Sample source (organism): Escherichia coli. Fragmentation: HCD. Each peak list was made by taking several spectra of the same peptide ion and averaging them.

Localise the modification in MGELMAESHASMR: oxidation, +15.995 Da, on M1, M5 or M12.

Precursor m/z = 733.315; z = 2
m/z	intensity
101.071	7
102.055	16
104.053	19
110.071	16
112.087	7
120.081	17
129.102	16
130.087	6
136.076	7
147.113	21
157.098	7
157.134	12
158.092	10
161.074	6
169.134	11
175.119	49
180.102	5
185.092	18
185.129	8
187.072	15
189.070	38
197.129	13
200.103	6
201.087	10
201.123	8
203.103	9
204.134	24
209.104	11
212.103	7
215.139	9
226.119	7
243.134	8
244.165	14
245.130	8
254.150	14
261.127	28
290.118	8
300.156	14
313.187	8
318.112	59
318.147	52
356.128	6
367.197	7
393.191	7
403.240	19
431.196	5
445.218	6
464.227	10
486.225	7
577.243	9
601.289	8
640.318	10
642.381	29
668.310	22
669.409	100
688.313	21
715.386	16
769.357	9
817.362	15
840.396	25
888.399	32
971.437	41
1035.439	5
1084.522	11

M5 bears the modification, and the peptide is MGELM[Oxidation]AESHASMR. Looking at b2 at 189.070, b3 at 318.112 and b4 at 431.196, the match is with M5, not with M1. Judged by y6 at 688.313, y7 at 817.362 and y8 at 888.399, the fit is to M5 and not to M12.

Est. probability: 99%
Matched peaks: 102.055 [imm(E)]; 104.053 [imm(M)]; 110.071 [imm(H)]; 112.087 [imm(R-17)]; 158.092 [y1-17]; 161.074 [a2]; 175.119 [y1]; 189.070 [b2]; 290.118 [a3]; 300.156 [GEL internal]; 318.112 [b3]; 393.191 [y3]; 431.196 [b4]; 464.227 [y4]; 601.289 [y5]; 688.313 [y6]; 817.362 [y7]; 888.399 [y8]; 971.437 [y9-64]; 1035.439 [y9]; 1084.522 [y10-64]